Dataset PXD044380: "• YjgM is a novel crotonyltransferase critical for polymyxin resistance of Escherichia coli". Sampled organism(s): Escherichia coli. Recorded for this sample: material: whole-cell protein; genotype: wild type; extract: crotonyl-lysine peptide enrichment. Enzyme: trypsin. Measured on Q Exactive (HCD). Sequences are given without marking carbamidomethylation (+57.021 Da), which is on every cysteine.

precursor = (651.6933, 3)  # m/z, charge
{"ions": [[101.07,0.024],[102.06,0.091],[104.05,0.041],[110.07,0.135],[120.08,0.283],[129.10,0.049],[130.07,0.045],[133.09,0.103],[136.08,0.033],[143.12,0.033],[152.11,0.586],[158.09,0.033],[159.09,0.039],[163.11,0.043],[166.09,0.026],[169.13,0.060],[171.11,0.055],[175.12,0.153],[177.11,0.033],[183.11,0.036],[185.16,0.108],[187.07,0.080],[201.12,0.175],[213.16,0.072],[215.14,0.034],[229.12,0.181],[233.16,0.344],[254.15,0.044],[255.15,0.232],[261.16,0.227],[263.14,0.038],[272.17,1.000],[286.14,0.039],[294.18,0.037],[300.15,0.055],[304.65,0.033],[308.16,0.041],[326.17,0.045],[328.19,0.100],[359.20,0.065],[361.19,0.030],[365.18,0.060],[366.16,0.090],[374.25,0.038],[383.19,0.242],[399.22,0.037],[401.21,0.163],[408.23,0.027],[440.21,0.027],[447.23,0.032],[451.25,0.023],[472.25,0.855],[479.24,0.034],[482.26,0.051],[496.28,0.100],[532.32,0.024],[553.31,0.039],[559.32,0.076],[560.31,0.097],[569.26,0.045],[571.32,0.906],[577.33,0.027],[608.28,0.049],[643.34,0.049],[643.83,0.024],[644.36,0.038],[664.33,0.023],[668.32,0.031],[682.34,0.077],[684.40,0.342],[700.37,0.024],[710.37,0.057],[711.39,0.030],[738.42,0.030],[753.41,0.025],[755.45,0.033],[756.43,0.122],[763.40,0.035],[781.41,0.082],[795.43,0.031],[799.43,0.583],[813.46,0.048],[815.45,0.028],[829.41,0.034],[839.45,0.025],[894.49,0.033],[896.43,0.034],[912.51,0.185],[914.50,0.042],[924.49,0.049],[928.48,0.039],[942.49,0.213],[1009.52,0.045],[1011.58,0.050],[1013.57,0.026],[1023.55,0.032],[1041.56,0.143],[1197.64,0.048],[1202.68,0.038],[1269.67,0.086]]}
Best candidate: FILGEK(cr)GEVLDIVAEPR
Assignment confidence: 99%
Other contenders: nothing close
Formula: C90H145N21O27 | Theoretical neutral mass: 1952.0619 Da | Intensity explained: 74% | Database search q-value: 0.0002 | Species: Escherichia coli | Neutral mass: 1952.058 Da
Annotation:
ion	m/z
y2	272.17
y5	571.32
y4	472.25
y7	799.43
a2	233.16
y6	684.40
imm(F)	120.08
int(GEK(cr))	383.19
y2-NH3	255.15
b2	261.16
b8	942.49
y8	912.51
int(EV)	229.12
int(EV-CO)	201.12
y3	401.21
y1	175.12
b9	1041.56
b6	756.43
int(VL-CO)	185.16
int(LGEK(cr))	496.28
int(VLD)	328.19
b5	560.31
imm(E)	102.06
b11	1269.67
int(GE)	187.07
int(VL)	213.16
int(GEK(cr)-H2O)	365.18
int(LGE)	300.15
int(LG)	171.11
int(K(cr)GEV)	482.26
y9	1011.58
b8-H2O	924.49
y11	1197.64
b7	813.46
int(EK(cr))	326.17
int(K(cr)G)	254.15
a8	914.50
int(EK(cr)-H2O)	308.16
y5-H2O	553.31
b3	374.25
int(GEVL)	399.22
int(LG-CO)	143.12
y1-NH3	158.09
b9-H2O	1023.55
b6-H2O	738.42
a9	1013.57
a5	532.32